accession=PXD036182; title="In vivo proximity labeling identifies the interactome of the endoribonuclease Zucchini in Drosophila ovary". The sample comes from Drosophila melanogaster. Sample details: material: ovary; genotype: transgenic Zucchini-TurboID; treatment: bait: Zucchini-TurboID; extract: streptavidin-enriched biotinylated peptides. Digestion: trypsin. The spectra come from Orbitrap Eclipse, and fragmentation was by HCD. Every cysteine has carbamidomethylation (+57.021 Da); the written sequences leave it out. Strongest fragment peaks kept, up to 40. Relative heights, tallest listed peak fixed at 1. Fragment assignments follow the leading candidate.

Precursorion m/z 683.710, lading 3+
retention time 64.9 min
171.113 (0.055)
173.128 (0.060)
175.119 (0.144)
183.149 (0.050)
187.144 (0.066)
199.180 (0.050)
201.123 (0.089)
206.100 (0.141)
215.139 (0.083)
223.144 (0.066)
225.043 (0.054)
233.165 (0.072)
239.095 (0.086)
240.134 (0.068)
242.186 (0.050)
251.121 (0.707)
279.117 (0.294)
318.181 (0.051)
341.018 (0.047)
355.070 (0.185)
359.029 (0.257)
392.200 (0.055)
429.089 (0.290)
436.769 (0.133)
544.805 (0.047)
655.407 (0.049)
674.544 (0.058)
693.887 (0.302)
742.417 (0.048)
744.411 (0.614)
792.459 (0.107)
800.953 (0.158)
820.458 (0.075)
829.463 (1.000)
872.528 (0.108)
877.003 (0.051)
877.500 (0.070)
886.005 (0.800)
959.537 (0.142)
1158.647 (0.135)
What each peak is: 175.119 = y(1) +R, 872.528 = y(7), 436.769 = y(7)++, 544.805 = y(9)++ +TD, 693.887 = y(12)++ +GLQ, 744.411 = y(13)++ +T, 800.953 = y(14)++ +L, 829.463 = y(15)++ +G, 886.005 = y(16)++ +L, 959.537 = y(17)++ +F, 279.117 = b(2) +MF, 392.200 = b(3) +L, 742.417 = y(6)-NH3, 820.458 = y(15)-H2O++, 877.003 = y(16)-H2O++, 877.500 = y(16)-NH3++, 251.121 = a(2), 171.113 = internal-LG, 173.128 = internal-TV-CO, 187.144 = internal-LT-CO, 201.123 = internal-TV, 215.139 = internal-LT, 318.181 = internal-FLG
Rank 1: MFLGLTGLQTDILTVRDR
Confidence: 99%
PTMs: none; Organism: Drosophila melanogaster; Observed mass: 2048.108 Da; Residues whose order the peaks leave open: G7-Q9, T10-D11, I12-D17